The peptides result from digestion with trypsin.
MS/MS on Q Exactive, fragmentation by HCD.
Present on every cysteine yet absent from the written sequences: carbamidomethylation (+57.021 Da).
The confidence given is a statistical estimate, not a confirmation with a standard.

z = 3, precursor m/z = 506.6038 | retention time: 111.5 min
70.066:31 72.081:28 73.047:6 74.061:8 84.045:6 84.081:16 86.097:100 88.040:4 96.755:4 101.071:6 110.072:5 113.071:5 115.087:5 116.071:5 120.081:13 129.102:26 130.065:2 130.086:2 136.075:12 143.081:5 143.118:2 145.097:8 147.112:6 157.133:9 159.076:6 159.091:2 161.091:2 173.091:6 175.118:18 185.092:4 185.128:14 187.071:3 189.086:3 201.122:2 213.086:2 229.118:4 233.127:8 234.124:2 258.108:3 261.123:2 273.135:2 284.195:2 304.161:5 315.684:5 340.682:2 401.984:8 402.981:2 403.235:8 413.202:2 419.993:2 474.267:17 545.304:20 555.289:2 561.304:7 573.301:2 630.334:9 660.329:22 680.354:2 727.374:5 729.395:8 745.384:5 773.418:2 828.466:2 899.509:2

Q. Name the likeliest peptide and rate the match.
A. TAKPYPSIDAAVER
Certainty: almost certain, 99%

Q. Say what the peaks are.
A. 175.12: y1 | 304.16: y2 | 403.24: y3 | 474.27: y4 | 545.30: y5 | 660.33: y6 | 773.42: y7 | 173.09: b2 | 561.30: b5 | 745.38: b7 | 727.37: b7-H2O | 74.06: a1 | 145.10: a2 | 115.09: int(AA-CO) | 143.08: int(AA) | 159.08: int(DA-CO) | 185.09: int(PS) | 187.07: int(DA) | 201.12: int(SI) | 229.12: int(ID) | 233.13: int(PY-CO) | 258.11: int(DAA) | 261.12: int(PY) | 413.20: int(PSID) | 70.07: immonium P | 72.08: immonium V | 84.05: immonium E-H2O | 84.08: immonium K-NH3 | 86.10: immonium L/I | 88.04: immonium D | 136.08: immonium Y

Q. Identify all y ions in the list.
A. y1, y2, y3, y4, y5, y6 and y7.

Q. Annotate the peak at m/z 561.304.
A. The peak at m/z 561.304 belongs to b5, i.e. the first 5 residues (TAKPY), charge 1+.